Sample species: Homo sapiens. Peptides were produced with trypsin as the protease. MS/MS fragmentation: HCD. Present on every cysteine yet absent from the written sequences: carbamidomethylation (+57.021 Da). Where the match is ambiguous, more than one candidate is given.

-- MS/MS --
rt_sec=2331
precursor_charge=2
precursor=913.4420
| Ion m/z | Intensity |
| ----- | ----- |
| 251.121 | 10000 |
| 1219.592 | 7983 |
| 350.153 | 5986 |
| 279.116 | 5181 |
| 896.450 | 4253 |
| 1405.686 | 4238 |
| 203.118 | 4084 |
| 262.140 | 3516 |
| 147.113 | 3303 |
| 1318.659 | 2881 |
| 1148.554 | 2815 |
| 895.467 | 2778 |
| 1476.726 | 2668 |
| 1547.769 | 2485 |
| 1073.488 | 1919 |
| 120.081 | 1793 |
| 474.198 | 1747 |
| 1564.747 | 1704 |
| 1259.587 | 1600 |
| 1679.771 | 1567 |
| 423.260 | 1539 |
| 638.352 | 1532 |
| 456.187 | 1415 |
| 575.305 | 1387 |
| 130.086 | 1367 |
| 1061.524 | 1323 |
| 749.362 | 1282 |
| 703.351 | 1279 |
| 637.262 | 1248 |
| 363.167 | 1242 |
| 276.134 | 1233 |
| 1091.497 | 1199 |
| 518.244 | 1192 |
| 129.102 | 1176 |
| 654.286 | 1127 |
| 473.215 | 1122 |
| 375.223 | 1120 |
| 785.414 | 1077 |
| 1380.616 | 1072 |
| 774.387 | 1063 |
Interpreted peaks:
147.113 → y1
262.140 → y2
375.223 → y3
575.305 → y5
1061.524 → y9
1148.554 → y10
1219.592 → y11
1318.659 → y12
1405.686 → y13
703.351 → y13^2
1476.726 → y14
1547.769 → y15
774.387 → y15^2
279.116 → b2
350.153 → b3
1380.616 → b13
1564.747 → b15
1679.771 → b16
129.102 → y1-18
130.086 → y1-17
251.121 → a2
120.081 → immonium F
Rank 1: FMAASVASTNRDEALDK (secure)
Calculated monoisotopic mass: 1824.8676 Da
Intensity explained: 68%
Bonds covered: 12 of 16
Species: Homo sapiens
Neutral mass: 1824.869 Da